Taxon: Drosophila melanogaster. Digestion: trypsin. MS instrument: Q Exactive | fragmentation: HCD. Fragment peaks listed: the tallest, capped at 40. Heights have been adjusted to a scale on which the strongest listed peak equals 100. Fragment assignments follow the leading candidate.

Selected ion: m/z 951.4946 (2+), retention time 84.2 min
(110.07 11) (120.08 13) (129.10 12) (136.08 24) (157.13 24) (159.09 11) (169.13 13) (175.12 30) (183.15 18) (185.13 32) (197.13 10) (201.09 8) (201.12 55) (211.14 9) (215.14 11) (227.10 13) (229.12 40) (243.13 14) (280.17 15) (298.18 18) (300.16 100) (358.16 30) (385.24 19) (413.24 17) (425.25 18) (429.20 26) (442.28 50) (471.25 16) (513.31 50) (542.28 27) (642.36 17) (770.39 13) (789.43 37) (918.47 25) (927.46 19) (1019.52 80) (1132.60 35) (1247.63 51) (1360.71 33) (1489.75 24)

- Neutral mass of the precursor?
  Taking the proton mass 1.00728 off the m/z and then multiplying by 2 gives 1900.975 Da.

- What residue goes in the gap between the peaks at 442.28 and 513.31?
  The two peaks differ by 71.03; this matches alanine (A), residue mass 71.04.

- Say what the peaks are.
  y1 (175.12); y4 (442.28); y5 (513.31); y6 (642.36); y7 (789.43); y8 (918.47); y9 (1019.52); y10 (1132.60); y11 (1247.63); y12 (1360.71); y13 (1489.75); b2 (185.13); b3 (300.16); b4 (413.24); b5 (542.28); b7 (770.39); y4-NH3 (425.25); a2 (157.13); a4 (385.24); int(IT-H2O) (197.13); int(EA) (201.09); int(LD-CO) (201.12); int(IT) (215.14); int(LD) (229.12); int(IE) (243.13); int(DIE) (358.16); int(LDIE) (471.25); immonium F (120.08)

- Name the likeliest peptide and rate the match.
  ALDIELDITEFEAPAVR
Confidence: high